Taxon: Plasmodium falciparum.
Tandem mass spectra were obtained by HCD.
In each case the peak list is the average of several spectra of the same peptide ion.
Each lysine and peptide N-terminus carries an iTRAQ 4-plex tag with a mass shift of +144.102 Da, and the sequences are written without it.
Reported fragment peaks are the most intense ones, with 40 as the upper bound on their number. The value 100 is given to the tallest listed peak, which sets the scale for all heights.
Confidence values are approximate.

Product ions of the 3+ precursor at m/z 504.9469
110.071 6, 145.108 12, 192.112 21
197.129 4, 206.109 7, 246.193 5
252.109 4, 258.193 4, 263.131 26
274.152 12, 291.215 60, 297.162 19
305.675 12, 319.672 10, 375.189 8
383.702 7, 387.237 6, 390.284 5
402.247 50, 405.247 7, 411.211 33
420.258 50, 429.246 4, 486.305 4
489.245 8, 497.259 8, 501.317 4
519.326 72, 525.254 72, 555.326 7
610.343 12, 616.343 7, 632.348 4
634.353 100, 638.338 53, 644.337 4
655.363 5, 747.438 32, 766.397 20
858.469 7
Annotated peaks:
291.215	y1
420.258	y2
519.326	y3
634.353	y4
747.438	y5
274.152	b1
411.211	b2
206.109	b2^2
525.254	b3
263.131	b3^2
638.338	b4
319.672	b4^2
766.397	b5
383.702	b5^2
402.247	y2-18
501.317	y3-18
616.343	y4-18
858.469	y6-17
429.246	y6-18^2
375.189	b5-17^2
489.245	b7-17^2
497.259	a3
610.343	a4
252.109	internal HN
110.071	imm H
145.108	whole tag
Putative peptide: EHNLQIDVEK
Conf.: very strong, 99%
Close rivals: none close
Mods: only the fixed ones
Monoisotopic mass: 1511.8187 Da
Bonds covered: 9 of 9
Order not fixed by the main ion series: none